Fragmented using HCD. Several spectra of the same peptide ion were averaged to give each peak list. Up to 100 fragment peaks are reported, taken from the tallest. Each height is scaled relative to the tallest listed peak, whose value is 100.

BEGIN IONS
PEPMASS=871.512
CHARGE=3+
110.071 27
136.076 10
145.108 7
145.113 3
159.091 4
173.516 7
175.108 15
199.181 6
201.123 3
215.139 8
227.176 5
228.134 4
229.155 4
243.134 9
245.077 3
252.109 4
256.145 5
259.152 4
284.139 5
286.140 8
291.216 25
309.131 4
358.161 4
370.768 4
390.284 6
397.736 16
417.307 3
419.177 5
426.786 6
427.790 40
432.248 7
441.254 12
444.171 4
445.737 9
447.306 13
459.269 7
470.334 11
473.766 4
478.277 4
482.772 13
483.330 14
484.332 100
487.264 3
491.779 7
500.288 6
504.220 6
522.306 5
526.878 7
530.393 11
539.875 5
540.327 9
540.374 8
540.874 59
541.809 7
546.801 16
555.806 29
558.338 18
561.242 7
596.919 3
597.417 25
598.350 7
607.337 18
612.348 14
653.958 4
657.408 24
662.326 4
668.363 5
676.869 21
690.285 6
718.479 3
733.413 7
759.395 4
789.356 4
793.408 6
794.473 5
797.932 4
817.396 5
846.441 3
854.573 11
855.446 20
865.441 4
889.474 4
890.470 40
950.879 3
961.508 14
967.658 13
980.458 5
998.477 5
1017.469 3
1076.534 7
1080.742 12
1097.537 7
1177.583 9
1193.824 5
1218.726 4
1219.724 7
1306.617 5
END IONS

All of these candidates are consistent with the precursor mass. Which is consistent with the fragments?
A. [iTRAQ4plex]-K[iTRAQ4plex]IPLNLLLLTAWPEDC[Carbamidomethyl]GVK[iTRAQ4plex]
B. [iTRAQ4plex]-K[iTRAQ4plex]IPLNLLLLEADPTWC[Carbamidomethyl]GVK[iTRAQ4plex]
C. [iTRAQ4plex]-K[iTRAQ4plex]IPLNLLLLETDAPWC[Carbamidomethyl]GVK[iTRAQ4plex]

The answer is C. Tally of matched b and y ions: 17 for A, 20 for B and 23 for C.

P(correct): 0.99
Labelled peaks:
b6 2+: 484.33
b7 2+: 540.87
y6: 890.47
b5 2+: 427.79
b8 2+: 597.42
y1: 291.22
y4: 607.34
y7: 961.51
b6: 967.66
y3: 447.31
b7: 1080.74
b5: 854.57
b2: 530.39
y6 2+: 445.74
internal LE: 243.13
y9: 1177.58
internal LE-CO: 215.14
y8: 1076.53
tag ion: 145.11
y2: 390.28
internal LL-CO: 199.18
y10: 1306.62
b8: 1193.82
internal PW-CO: 256.15
internal PW: 284.14
internal LL: 227.18
internal PWC[Carbamidomethyl]: 444.17
b9 2+: 653.96
imm W: 159.09
b4 2+: 370.77
internal LN: 228.13
b1: 417.31
b10 2+: 718.48